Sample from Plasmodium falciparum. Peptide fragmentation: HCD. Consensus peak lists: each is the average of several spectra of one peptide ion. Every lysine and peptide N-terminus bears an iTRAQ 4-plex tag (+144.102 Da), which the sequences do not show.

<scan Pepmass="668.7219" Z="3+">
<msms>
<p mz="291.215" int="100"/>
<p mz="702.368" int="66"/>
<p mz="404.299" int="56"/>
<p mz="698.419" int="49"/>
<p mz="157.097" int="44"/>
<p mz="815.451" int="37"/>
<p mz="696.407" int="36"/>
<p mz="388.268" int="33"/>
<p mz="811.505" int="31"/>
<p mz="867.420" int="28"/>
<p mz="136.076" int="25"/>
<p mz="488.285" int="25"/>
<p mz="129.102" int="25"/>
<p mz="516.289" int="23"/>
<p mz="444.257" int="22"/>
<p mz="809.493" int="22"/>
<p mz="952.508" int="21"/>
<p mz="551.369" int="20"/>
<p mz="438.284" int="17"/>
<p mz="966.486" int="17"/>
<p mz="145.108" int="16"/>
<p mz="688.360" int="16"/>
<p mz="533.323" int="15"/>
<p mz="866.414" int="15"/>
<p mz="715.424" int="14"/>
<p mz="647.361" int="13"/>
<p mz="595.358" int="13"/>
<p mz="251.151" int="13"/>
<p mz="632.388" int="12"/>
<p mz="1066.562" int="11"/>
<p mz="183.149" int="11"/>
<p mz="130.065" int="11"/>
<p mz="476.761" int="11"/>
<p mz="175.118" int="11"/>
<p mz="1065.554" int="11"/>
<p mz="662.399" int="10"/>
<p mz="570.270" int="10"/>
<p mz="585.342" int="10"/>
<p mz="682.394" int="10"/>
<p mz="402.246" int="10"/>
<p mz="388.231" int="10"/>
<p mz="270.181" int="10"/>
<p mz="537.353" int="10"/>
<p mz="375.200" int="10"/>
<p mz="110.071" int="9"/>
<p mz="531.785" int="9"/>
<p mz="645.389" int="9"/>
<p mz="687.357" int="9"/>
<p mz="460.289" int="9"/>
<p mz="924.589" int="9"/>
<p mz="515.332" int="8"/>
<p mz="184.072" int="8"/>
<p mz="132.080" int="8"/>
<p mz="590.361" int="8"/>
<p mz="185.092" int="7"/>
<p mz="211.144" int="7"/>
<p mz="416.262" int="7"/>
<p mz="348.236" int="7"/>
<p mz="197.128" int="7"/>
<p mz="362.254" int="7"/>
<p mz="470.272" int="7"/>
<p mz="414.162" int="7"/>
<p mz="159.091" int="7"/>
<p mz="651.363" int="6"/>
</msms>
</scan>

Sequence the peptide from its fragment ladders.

The precursor's neutral mass is 2003.144 Da, given m/z 668.7219 and charge 3+.

Stepping through the y ions from the C-terminus, beginning from water plus a proton (19.018):
y1 175.118: +156.100 = R
y3 388.231: +213.113 = possibly G + R, or N + V (order not shown)
y4 516.289: +128.058 = Q
y5 702.368: +186.079 = W
y6 815.451: +113.083 = L/I
y7 952.508: +137.057 = H
Subtracting the last y ion from MH+: 1051.64 = unidentified residues

Starting from a proton (1.007), the b series reads from the N-terminus:
b2 375.200: +374.193 = possibly E + T, or M + V, after taking off the terminal +144.10 (order not shown)
b3 488.285: +113.085 = L/I
b4 585.342: +97.057 = P
b5 698.419: +113.077 = L/I
b6 811.505: +113.086 = L/I
b7 924.589: +113.084 = L/I

Given the precursor mass, the b ion at 924.589 and the y ion at 952.508 break bonds that are 128.06 apart: Q

Sequence with mass gaps: (374.193 Da)LPLLLQHLWQ(213.113 Da)R. L stands for leucine or isoleucine, which have the same mass.

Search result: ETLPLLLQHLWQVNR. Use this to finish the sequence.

374.193 = [iTRAQ4plex]-ET (calculated 374.192)
213.113 = VN (calculated 213.111)
Its calculated mass is 2003.144 Da, and the precursor gives 2003.144.

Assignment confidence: confident
Peaks accounted for: 702.368 -> y(5), 698.419 -> b(5), 815.451 -> y(6), 811.505 -> b(6), 488.285 -> b(3), 516.289 -> y(4), 952.508 -> y(7), 145.108 -> intact tag, 595.358 -> b(9)++, 476.761 -> y(7)++, 175.118 -> y(1), 585.342 -> b(4), 388.231 -> y(3), 375.200 -> b(2), 110.071 -> immonium H, 460.289 -> a(3), 924.589 -> b(7), 470.272 -> b(3)-H2O, 159.091 -> immonium W